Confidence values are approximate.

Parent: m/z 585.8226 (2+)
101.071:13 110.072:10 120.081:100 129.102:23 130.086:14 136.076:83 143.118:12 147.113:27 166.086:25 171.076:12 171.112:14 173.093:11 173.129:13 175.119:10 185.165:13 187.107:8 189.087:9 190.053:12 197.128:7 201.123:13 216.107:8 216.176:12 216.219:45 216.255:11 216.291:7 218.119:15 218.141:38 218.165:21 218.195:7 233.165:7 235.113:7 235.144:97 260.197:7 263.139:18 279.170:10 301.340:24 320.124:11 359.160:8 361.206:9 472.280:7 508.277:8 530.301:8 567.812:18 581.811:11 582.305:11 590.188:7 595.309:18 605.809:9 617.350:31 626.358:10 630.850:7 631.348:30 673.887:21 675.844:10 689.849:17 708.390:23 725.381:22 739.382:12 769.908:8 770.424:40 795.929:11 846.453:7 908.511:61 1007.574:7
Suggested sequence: YVSILSFVDK, probability 99%
Precursor mass error: -2.2 ppm | Intensity explained: 41% | Backbone bonds with an ion: 7 of 9 | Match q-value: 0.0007 | Source protein: 26S proteasome regulatory subunit 4 (Psmc1, P62192) | Measured neutral mass: 1169.631 Da
Marked peaks:
120.081  immonium F
129.102  y1-H2O
130.086  y1-NH3
136.076  immonium Y
147.113  y1
235.144  a2
263.139  b2
361.206  y3
508.277  y4
595.309  y5
708.390  y6
908.511  y8
1007.574  y9

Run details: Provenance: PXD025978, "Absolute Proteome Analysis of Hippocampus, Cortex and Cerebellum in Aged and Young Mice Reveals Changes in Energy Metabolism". The sample was obtained from Mus musculus. Protease used: trypsin. Instrument: Q Exactive HF; fragmentation: HCD.